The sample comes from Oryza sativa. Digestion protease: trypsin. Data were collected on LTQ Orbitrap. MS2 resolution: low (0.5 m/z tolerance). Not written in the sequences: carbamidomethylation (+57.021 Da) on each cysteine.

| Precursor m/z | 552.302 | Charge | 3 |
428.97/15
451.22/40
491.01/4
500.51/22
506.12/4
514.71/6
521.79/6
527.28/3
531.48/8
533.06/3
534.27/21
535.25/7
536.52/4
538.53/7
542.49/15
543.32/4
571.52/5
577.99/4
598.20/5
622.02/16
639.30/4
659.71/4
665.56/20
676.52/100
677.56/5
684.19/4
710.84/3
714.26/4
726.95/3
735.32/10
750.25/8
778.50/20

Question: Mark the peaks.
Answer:
428.97,y7(2+)
521.79,y9(2+)
571.52,y10(2+)
676.52,y12(2+)
451.22,y12(3+)
500.51,y13(3+)
778.50,y14(2+)

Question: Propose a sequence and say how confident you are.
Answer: VGFPIVADPDREAIR (confidence 0.99)

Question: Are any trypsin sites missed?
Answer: 1; cleavage was missed after R11.